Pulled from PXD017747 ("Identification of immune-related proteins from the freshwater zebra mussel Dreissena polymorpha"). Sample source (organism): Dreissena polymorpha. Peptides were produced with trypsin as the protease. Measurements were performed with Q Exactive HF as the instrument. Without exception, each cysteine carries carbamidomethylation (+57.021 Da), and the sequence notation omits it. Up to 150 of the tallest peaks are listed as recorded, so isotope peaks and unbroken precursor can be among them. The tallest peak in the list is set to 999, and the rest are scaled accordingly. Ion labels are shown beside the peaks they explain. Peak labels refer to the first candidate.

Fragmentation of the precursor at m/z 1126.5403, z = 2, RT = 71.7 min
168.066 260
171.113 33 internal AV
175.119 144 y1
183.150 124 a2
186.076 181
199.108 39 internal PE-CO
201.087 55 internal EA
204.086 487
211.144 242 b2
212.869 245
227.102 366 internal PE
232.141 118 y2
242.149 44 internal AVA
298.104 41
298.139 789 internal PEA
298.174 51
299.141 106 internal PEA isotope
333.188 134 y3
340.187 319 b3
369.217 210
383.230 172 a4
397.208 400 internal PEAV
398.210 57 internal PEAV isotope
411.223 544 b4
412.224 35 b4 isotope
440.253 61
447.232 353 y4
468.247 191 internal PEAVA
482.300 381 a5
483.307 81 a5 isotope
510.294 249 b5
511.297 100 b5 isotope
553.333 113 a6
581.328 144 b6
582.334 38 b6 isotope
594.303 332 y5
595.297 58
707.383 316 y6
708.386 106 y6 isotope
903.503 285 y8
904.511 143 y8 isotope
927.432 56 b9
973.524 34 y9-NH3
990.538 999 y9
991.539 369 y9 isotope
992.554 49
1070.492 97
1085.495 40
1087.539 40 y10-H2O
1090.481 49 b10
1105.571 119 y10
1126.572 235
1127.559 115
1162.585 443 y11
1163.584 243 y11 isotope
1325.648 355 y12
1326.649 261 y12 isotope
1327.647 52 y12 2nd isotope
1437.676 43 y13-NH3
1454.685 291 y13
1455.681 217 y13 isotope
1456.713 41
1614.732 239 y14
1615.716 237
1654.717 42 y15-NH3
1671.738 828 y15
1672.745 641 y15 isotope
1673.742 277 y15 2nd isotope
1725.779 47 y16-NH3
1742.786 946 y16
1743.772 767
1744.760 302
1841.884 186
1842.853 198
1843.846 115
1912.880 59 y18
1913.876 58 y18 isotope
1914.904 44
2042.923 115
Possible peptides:
1. LPEAVAGCEYGDSPVLFNTGR (99%)
PTMs: only the fixed ones; Formula: C98H150N26O33S; Theoretical neutral mass: 2251.0579 Da; Error: +3.6 ppm; Share of listed intensity explained: 76%; Backbone bonds with an ion: 18 of 20; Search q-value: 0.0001; Species: Dreissena polymorpha; Observed mass: 2251.066 Da; Order not shown by the fragments: L1-P2, P14-V15